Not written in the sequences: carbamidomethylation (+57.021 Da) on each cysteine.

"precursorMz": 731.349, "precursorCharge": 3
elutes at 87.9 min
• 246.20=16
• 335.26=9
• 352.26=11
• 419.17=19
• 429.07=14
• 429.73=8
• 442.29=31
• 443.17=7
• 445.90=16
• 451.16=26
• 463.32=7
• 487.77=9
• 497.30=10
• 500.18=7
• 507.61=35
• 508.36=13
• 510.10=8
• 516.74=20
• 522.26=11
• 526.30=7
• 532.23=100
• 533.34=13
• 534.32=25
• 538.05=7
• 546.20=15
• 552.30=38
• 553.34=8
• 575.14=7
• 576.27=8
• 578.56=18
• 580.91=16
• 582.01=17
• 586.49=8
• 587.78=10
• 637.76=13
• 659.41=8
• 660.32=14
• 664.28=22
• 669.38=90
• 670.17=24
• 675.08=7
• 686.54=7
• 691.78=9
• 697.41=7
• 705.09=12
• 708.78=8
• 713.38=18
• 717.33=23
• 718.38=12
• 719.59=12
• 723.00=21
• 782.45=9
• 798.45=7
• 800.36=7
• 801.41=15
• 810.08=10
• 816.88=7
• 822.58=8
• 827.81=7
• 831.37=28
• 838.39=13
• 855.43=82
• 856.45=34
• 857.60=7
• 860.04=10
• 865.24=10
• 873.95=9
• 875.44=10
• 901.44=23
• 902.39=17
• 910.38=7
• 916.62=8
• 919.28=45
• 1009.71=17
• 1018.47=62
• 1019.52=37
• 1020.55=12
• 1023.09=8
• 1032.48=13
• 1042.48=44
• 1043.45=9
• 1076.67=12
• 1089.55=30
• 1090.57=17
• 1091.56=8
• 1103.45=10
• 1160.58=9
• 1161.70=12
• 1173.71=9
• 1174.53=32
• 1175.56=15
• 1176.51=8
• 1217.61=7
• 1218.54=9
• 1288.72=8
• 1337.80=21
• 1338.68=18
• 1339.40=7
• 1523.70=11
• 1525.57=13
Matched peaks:
y(2) 246.20
y(6) 2+ 335.26
b(9) 2+ 516.74
y(5) 532.23
y(5) isotope 533.34
b(10) 2+ 552.30
b(4) 575.14
y(10) 2+ 580.91
b(11) 2+ 587.78
b(12)-H2O 2+ 660.32
y(6) 669.38
b(6) 717.33
b(6) isotope 718.38
b(14) 2+ 831.37
y(7)-NH3 838.39
y(7) 855.43
y(7) isotope 856.45
y(16) 2+ 873.95
b(16) 2+ 910.38
b(8) 919.28
b(18) 2+ or y(18)-H2O 2+ 1009.71
y(8) 1018.47
y(8) isotope 1019.52
b(9) 1032.48
y(9) 1089.55
y(9) isotope 1090.57
b(10) 1103.45
y(10) 1160.58
b(11) 1174.53
b(11) isotope 1175.56
b(13) 1523.70
Proposed peptide: RCEEAATTIAAYWHGTQAR
Estimated probability: 0.99
Theoretical neutral mass: 2191.0229 Da | Share of listed intensity explained: 49% | Source protein: Unconventional myosin-Ib (MYO1B, A0A8C0YZX8) | Location: 809-827 | Order not shown by the fragments: R1-E3, G15-T16, A18-R19

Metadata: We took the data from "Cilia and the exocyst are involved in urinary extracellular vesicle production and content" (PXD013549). The sample material stems from Canis lupus familiaris. Recorded for this sample: strain: MDCK; material: extracellular vesicles from conditioned medium; medium: MEM with 5% exosome-depleted FBS; extract: ultracentrifugation pellet, tryptic digest. Digestion: trypsin. For these measurements the instrument was LTQ Orbitrap Elite. The fragment scans are low resolution (about ±0.5 m/z).